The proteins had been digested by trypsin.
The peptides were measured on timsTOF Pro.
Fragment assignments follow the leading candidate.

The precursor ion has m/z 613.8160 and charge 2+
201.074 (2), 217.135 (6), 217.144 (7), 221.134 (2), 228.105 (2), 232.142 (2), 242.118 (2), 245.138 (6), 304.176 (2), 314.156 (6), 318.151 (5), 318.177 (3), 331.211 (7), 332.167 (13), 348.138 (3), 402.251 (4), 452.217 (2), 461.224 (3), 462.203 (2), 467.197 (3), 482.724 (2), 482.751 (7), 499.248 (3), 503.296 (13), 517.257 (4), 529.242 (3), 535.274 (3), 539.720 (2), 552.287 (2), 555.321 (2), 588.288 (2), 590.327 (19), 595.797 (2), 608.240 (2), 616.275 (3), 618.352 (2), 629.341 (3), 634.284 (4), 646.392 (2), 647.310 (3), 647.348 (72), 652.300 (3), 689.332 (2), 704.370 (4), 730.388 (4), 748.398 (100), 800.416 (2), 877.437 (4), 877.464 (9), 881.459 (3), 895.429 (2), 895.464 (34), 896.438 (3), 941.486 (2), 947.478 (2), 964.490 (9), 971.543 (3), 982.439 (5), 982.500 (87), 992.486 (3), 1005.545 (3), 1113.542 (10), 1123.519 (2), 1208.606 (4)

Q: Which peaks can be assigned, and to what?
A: 232.142 y2, 331.211 y3, 402.251 y4, 503.296 y5, 590.327 y6, 647.348 y7, 748.398 y8, 895.464 y9, 982.500 y10, 1113.542 y11, 332.167 b3, 629.341 y7-18, 730.388 y8-18, 877.464 y9-18, 964.490 y10-18, 482.751 y10-18^2, 314.156 b3-18, 461.224 b4-18, 217.135 a2, 467.197 int(MSFT)

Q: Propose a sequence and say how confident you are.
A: LMSFTGSTAVGR (99%)